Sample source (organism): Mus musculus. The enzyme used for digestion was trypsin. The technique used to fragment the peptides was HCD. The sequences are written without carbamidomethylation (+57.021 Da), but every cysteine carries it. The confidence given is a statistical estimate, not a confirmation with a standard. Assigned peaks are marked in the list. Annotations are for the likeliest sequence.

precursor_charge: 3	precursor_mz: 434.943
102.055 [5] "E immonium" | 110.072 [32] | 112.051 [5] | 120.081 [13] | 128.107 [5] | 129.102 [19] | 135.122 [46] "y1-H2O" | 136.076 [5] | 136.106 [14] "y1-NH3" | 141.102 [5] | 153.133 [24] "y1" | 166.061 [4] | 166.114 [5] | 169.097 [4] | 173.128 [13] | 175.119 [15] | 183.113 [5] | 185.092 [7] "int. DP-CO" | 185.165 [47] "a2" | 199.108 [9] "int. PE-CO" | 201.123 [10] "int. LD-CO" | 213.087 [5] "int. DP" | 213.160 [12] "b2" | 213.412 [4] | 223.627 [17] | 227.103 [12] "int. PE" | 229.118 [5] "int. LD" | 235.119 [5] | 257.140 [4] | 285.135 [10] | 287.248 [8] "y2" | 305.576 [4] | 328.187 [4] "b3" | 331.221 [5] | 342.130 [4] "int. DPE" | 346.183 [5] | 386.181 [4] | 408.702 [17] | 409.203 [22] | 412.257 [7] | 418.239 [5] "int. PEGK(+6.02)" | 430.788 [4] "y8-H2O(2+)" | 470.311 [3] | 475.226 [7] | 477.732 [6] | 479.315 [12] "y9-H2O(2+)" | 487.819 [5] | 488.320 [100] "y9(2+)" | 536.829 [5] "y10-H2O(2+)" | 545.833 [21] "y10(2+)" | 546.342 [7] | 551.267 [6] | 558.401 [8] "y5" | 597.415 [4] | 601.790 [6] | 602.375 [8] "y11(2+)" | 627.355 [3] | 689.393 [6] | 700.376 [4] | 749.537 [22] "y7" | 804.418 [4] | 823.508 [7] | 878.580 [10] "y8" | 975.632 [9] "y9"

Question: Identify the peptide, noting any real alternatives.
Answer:
* VLDPEGK(+6.02)GTIK(+6.02)K(+6.02), 0.99

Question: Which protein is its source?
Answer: Myosin regulatory light chain 11 (Myl11, P97457), residues 106 to 117 (not unique: other genes encoding it, 1).